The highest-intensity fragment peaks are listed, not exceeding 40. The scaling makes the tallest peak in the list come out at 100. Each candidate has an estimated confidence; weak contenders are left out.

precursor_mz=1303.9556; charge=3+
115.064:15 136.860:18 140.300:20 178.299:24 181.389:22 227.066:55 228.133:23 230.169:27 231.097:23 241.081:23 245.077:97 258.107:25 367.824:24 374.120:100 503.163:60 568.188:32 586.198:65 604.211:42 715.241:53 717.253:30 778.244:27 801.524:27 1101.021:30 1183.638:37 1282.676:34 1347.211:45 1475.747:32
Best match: (ac)-SDEETEQVEEEAQEEEEVQEEEK(tmtpro)PRPK(tmtpro) - 60%
Measured neutral mass: 3908.845 Da
Assignments:
| m/z | ion |
|---|---|
| 801.52 | y4 |
| 1475.75 | y19^2 |
| 245.08 | b2 |
| 374.12 | b3 |
| 503.16 | b4 |
| 604.21 | b5 |
| 227.07 | b2-H2O |
| 586.20 | b5-H2O |
| 715.24 | b6-H2O |
| 228.13 | internal QV |
| 231.10 | internal ET |
| 258.11 | internal EQ |

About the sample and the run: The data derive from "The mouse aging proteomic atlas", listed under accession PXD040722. The sample was taken from Mus musculus. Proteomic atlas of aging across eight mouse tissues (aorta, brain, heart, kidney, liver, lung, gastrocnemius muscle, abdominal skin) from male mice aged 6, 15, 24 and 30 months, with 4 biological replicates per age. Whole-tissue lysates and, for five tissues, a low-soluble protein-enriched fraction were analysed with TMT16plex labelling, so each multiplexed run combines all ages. Sample conditions: strain: C57BL/6J; genotype: wild type; mixed in run: ages 6, 15, 24 and 30 months. Proteolysis: trypsin. Data were collected on Orbitrap Fusion Lumos.